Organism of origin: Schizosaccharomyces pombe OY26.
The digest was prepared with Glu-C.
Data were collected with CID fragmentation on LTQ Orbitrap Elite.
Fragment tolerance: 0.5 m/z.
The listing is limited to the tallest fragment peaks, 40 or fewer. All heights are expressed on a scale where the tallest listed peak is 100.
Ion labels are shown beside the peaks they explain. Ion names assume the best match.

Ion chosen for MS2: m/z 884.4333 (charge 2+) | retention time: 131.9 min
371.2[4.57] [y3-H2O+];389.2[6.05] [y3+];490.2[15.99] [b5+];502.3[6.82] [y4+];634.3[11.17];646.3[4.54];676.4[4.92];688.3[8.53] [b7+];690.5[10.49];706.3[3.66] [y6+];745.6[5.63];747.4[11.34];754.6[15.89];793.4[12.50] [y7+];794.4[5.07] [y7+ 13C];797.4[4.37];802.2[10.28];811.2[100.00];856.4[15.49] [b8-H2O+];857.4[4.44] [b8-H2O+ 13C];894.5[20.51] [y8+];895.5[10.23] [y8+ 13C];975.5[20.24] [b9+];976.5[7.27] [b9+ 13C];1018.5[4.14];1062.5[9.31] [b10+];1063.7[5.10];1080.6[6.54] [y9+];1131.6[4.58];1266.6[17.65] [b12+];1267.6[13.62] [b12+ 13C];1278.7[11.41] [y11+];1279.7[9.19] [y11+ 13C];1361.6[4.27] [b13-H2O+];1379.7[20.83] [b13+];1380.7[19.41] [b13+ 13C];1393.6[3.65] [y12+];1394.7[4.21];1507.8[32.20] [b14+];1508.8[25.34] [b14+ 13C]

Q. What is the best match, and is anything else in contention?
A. LGGFDPTWTSGFIQIE
How sure: very strong, 99%
Close rivals: none close